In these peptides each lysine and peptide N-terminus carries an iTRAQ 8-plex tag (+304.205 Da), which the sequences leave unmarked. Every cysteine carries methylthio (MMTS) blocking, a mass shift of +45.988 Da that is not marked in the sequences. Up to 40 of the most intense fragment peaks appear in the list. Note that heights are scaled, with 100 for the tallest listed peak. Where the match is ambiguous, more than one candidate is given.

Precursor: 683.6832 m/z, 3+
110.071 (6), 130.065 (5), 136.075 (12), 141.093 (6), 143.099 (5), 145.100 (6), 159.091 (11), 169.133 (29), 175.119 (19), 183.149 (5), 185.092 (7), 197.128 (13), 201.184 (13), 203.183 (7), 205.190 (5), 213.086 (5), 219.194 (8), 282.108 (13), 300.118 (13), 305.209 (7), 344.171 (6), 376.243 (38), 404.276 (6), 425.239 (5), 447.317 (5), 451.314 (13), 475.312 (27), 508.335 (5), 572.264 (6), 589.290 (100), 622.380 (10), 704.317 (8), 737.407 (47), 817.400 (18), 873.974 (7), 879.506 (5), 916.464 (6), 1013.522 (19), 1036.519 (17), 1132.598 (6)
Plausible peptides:
1. AVFDPSDPVLDPMWR (firm, 99%)
Precursor error: -3.2 ppm; Backbone bonds with an ion: 10 of 14; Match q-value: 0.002; Precursor neutral mass: 2048.028 Da; Cleavage: one end was not made by the enzyme; Residues the ladder does not order: P5-D7, P12-W14
Peak identities: 175.119 y(1) | 589.290 y(4) | 704.317 y(5) | 817.400 y(6) | 916.464 y(7) | 1013.522 y(8) | 376.243 b(1) | 475.312 b(2) | 622.380 b(3) | 737.407 b(4) | 1036.519 b(7) | 344.171 y(2)-NH3 | 572.264 y(4)-NH3 | 447.317 a(2) | 169.133 internal-PV-CO | 185.092 internal-PS | 197.128 internal-PV | 213.086 internal-DP | 282.108 internal-DPS-H2O | 300.118 internal-DPS | 425.239 internal-DPVL | 159.091 imm(W) | 305.209 intact tag

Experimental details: The sample was obtained from Triticum aestivum. Conditions of this sample: strain: near-isogenic line pair qDSI.4B.1-8; material: flag leaf; time: 7 days after anthesis; fraction: 8. The digest was prepared with trypsin. Analysis was carried out on Q Exactive HF.